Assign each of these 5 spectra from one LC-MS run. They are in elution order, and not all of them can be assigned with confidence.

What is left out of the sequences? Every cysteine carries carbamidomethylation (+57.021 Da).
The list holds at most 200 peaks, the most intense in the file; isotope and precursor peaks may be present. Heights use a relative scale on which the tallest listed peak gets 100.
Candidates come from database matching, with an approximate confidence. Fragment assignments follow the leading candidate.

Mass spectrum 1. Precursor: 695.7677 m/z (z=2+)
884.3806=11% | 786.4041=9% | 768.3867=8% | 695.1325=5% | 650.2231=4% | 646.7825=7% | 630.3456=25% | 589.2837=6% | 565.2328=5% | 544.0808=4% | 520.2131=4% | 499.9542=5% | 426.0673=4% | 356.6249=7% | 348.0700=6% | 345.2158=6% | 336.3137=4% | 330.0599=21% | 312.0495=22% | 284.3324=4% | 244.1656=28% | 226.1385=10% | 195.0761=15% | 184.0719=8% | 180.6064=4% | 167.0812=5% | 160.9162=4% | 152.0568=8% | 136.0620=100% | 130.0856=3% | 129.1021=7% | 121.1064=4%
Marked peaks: y2 244.1656, y3 345.2158, y6 630.3456, y8 884.3806, y1-H2O 129.1021, y1-NH3 130.0856, y8-H3PO4 786.4041, b2-H3PO4 184.0719, precursor-H3PO4(2+) 646.7825
Likeliest peptide: NS[+79.9663]PQSS[+79.9663]PTSTPK 70% / NS[+79.9663]PQS[+79.9663]SPTSTPK 20%
The peaks do not settle the modification site.
Protein: Influenza virus NS1A-binding protein (IVNS1ABP, Q9Y6Y0); Location: 321-332; Measured neutral mass: 1389.521 Da

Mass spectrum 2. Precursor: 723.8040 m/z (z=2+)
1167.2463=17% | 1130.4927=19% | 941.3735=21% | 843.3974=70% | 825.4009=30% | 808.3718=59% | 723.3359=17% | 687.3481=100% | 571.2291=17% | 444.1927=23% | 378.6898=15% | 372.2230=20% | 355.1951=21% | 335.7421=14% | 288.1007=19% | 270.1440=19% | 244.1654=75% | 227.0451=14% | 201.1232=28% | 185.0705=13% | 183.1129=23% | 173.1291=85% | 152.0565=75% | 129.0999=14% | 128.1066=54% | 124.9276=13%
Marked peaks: y2 244.1654, y3 372.2230, y6 687.3481, y8 941.3735, b2 201.1232, y3-NH3 355.1951, y7-H3PO4(2+) 378.6898, y8-H3PO4 843.3974, y10-H2O(2+) 571.2291, b2-H2O 183.1129, b3-H2O 270.1440, a2 173.1291, PSMQ internal 444.1927
Likeliest peptide: VTSSMSS[+79.9663]PSMQPK 90% / VTSSMS[+79.9663]SPSMQPK 5%
The peaks do not settle the modification site.
Modified residues: phosphorylation on S7; Chemical formula: C55H96N15O24PS2; Cleavages seen: 5 of 12; Protein: Liprin-alpha-1 (PPFIA1, Q13136); Location: 1166-1178; Measured neutral mass: 1445.593 Da

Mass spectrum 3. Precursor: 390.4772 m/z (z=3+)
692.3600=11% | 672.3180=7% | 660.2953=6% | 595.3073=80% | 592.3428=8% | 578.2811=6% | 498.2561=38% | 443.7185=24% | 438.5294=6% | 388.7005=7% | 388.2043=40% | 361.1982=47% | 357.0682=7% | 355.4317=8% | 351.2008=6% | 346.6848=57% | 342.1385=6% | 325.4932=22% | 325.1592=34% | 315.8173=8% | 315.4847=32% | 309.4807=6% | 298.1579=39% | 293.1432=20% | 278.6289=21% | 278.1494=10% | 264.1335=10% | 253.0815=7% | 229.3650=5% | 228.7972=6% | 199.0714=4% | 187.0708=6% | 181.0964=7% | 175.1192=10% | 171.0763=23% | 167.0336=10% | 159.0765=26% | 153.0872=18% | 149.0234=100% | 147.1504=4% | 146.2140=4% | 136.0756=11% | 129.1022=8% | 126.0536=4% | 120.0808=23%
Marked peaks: y1 175.1192, y2 361.1982, y3 498.2561, y4 595.3073, y4(2+) 298.1579, y5 692.3600, y5(2+) 346.6848, y4-NH3 578.2811, y6-H3PO4(2+) 388.2043, b2-H3PO4 199.0714
Likeliest peptide: S[+79.9663]ET[+79.9663]PPHWR 99%
Modified residues: phosphorylation on S1 and phosphorylation on T3; Chemical formula: C45H66N14O19P2; Cleavages seen: 5 of 7; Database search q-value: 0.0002; Protein: Peptidyl-prolyl cis-trans isomerase G (PPIG, Q13427); Location: 356-363; Measured neutral mass: 1168.410 Da

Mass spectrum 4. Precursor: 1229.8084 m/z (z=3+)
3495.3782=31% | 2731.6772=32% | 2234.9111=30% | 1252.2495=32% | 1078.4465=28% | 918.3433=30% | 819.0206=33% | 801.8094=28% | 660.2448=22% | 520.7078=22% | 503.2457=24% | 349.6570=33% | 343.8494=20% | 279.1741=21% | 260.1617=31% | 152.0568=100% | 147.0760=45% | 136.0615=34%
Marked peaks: y1 147.0760, y2 260.1617, y5 503.2457, b8 918.3433
Likeliest peptide: TRDDGDEEGLLTHS[+79.9663]EEELEHS[+79.9663]QDTDADDGALQ 15% / TRDDGDEEGLLT[+79.9663]HSEEELEHS[+79.9663]QDTDADDGALQ 10% / TRDDGDEEGLLTHSEEELEHS[+79.9663]QDT[+79.9663]DADDGALQ 10% / TRDDGDEEGLLTHS[+79.9663]EEELEHSQDT[+79.9663]DADDGALQ 10% / anything else 55%
The peaks do not settle the modification site.
Measured neutral mass: 3686.403 Da

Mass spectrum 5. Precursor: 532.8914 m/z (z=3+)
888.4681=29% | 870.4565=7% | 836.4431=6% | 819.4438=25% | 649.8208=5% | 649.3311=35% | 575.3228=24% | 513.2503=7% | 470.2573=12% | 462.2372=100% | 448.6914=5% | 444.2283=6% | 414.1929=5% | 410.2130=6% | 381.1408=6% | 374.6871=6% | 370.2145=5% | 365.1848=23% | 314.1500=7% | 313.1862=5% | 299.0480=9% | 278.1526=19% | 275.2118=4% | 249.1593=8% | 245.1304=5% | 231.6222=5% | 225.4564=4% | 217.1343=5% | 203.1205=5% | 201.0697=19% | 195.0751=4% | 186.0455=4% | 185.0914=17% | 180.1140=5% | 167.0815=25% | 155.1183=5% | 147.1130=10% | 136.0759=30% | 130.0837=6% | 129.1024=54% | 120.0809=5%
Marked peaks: y1 147.1130, y2 278.1526, y3 365.1848, y4 462.2372, y4(2+) 231.6222, y5 575.3228, y7 819.4438, y11(2+) 649.8208, b2 299.0480, y1-H2O 129.1024, y1-NH3 130.0837, y4-H2O 444.2283, y8-H3PO4 888.4681, b2-H3PO4 201.0697, b5-H3PO4 513.2503, PS-H2O internal 167.0815, PS internal 185.0914, PF-CO internal 217.1343, PF internal 245.1304, PSK internal 313.1862, F immonium 120.0809
Likeliest peptide: MS[+79.9663]PSKS[+79.9663]PFLPSMK 95%
Modified residues: phosphorylation on S2 and phosphorylation on S6; Chemical formula: C64H107N15O24P2S2; Cleavages seen: 7 of 12; Protein: AT-rich interactive domain-containing protein 1B (ARID1B, Q8NFD5); Location: 1637-1649; Measured neutral mass: 1595.652 Da

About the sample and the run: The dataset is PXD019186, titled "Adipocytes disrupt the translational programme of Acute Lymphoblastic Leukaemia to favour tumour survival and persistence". Material from Homo sapiens was analysed. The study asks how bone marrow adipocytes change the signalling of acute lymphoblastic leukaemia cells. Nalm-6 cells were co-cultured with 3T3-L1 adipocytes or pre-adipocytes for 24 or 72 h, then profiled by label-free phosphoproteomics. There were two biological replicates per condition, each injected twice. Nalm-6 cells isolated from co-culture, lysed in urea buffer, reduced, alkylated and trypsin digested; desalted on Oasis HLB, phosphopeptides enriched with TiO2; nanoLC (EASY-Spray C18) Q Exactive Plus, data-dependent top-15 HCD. The sample: strain: Nalm-6; material: leukaemia cells isolated from co-culture; health: acute lymphoblastic leukaemia; medium: RPMI 1640 with 10% FBS; extract: phosphopeptides (TiO2 enrichment). enzyme=trypsin.